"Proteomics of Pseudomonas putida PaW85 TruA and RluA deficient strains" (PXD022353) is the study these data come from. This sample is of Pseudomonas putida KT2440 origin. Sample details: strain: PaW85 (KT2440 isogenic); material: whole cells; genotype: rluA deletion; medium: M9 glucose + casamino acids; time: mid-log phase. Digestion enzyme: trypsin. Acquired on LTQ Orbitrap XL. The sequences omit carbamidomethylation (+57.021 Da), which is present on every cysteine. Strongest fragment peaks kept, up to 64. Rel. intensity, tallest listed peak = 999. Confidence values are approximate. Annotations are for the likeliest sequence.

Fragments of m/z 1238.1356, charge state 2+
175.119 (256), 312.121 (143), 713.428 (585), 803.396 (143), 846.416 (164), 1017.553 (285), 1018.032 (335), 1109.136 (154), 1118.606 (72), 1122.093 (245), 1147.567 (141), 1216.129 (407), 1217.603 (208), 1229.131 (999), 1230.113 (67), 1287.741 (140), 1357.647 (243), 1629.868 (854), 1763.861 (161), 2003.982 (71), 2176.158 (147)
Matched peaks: 175.119 (y1) | 713.428 (y7) | 846.416 (b7) | 1017.553 (y17²⁺) | 1118.606 (y10) | 1122.093 (y19-NH3²⁺) | 1229.131 (p-H2O²⁺) | 1357.647 (b11) | 1629.868 (y14) | 2003.982 (b17)
Possible identities:
- SQPEFTRPVWEYLEGALSPLR | very likely, 90%
Theoretical neutral mass: 2474.2594 Da | Precursor error: -1.1 ppm | Backbone bonds with an ion: 6 of 20 | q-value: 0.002 | Protein match: Membrane-bound lytic murein transglycosylase (PP_4798, Q88DM7) | Neutral mass: 2474.257 Da | Stretches of unproven order: S1-E4, F5-R7, P8-E11, Y12-E14, G15-L17, S18-L20